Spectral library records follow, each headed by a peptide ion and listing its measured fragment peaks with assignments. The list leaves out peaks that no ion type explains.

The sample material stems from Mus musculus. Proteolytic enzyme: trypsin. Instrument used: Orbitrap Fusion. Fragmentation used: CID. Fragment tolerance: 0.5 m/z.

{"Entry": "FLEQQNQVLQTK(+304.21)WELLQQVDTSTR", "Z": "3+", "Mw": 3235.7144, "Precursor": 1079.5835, "mass_to_charge": [1005.52, 934.46, 1047.54, 1125.68, 806.48, 1296.26, 1048.57, 954.54, 1475.77, 579.33, 1039.11, 1476.84, 1160.64, 1069.11, 1175.22, 1239.32, 935.50, 987.52], "ab": [999, 969, 914, 843, 786, 635, 606, 593, 537, 515, 508, 497, 490, 478, 459, 443, 441, 438], "assignment": ["y(14)²⁺", "y(8)", "y(9)", "y(16)²⁺", "y(7)", "y(19)²⁺", "y(9) iso1", "y(13)²⁺", "y(12)", "y(5)", "b(14)²⁺", "y(12) iso1", "y(10)", "y(15)²⁺", "y(17)²⁺", "y(18)²⁺", "y(8) iso1", "b(8)"]}
Probability: 99%